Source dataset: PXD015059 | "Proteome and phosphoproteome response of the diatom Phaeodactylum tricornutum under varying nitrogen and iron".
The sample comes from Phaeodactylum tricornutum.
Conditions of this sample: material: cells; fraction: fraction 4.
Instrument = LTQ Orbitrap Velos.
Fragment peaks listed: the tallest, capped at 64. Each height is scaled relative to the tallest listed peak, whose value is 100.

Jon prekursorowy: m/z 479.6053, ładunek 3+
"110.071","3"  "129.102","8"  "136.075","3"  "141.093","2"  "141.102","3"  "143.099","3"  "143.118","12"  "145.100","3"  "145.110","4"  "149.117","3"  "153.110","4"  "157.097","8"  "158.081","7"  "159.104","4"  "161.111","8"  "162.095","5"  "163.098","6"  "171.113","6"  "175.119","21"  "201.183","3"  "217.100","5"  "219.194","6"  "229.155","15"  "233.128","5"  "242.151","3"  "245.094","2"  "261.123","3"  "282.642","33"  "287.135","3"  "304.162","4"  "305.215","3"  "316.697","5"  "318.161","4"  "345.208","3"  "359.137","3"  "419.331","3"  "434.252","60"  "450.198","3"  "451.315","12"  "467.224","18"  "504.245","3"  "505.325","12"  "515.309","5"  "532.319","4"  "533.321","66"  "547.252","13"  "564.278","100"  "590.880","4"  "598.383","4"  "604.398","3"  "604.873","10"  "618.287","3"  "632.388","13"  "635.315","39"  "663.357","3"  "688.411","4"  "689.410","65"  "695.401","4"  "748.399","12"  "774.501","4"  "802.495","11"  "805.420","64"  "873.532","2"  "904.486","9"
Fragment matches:
175.119  y1 +R
304.162  y2 +E
467.224  y3 +Y
564.278  y4 +P
282.642  y4^2
635.315  y5 +A
318.161  y5^2
748.399  y6 +L
805.420  y7 +G
904.486  y8 +V
434.252  b1 +[+304.2054]-E
533.321  b2 +V
632.388  b3 +V
689.410  b4 +G
802.495  b5 +L
873.532  b6 +A
287.135  y2-NH3
450.198  y3-NH3
547.252  y4-NH3
618.287  y5-NH3
515.309  b2-H2O
505.325  a2
604.398  a3
774.501  a5
129.102  internal-VG-CO
143.118  internal-GL-CO
157.097  internal-VG
171.113  internal-GL
233.128  internal-PY-CO
242.151  internal-GLA
261.123  internal-PY
136.075  immonium Y
305.215  cleaved tag
Sequences that fit:
- [+304.2054]-EVVGLAPYER [secure]
PTMs: an iTRAQ 8-plex tag on the N-terminus; Monoisotopic mass: 1435.7978 Da; Mass error: -2.6 ppm; Residues the ladder does not order: none